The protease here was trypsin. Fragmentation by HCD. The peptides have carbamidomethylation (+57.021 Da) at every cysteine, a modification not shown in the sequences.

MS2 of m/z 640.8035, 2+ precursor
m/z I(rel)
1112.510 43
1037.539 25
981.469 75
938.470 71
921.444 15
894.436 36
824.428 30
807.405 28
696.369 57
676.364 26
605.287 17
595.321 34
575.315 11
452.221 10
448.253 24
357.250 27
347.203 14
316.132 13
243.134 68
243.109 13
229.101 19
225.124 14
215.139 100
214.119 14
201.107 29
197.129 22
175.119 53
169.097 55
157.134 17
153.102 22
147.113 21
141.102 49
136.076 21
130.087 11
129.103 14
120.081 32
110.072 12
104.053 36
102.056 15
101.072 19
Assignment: APMSSMTTAIDR
Reliability: 0.99
Monoisotopic mass: 1279.5901 Da
Backbone bonds with an ion: 8 of 11
Measured neutral mass: 1279.592 Da
Termini: one end was not made by the enzyme
Stretches of unproven order: T8-D11
Ion assignments: 175.119 is y(1) +R, 575.315 is y(5), 676.364 is y(6) +T, 807.405 is y(7) +M, 894.436 is y(8) +S, 981.469 is y(9) +S, 1112.510 is y(10) +M, 605.287 is y(11)++ +P, 169.097 is b(2) +AP, 141.102 is a(2), 316.132 is int(PMS), 104.053 is imm. M